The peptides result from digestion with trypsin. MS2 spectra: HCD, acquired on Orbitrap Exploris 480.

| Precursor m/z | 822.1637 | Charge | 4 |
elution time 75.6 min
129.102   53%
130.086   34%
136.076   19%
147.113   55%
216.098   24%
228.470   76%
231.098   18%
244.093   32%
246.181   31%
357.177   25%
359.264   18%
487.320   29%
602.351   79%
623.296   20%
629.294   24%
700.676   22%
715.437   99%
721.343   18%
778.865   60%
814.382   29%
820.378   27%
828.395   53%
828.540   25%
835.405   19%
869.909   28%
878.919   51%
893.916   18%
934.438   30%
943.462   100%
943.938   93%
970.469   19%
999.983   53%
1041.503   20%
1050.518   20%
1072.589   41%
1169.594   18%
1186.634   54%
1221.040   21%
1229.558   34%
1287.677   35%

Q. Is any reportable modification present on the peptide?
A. No, none to report.

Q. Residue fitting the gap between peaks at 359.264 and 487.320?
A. The gap is 128.056, which matches glutamine (Q), residue mass 128.059.

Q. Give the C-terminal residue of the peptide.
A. It is lysine (K).

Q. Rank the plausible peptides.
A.
* TDKPRQEDKDDLDVTELTNEDLLDQLVK (0.99)

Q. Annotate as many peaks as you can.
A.
ion	m/z
y1-18	129.10
y1-17	130.09
y1	147.11
internal TN	216.10
internal TE	231.10
internal NE	244.09
y2	246.18
internal LDQ	357.18
y3	359.26
y4	487.32
y5	602.35
b16^3	629.29
b18^3	700.68
y6	715.44
b12^2	721.34
b13^2	778.87
b14^2	828.40
b15-18^2	869.91
b15^2	878.92
b16-18^2	934.44
b8	970.47
b17^2	999.98
b18-18^2	1041.50
b18^2	1050.52
y9	1072.59
y10-17	1169.59
y10	1186.63
b21-17^2	1221.04
b21^2	1229.56
y11	1287.68

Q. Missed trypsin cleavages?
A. 2, namely after R5 and K9.

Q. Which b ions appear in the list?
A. b8, b12, b13, b14, b15, b16, b17, b18 and b21.

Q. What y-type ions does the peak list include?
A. y1, y2, y3, y4, y5, y6, y9, y10 and y11.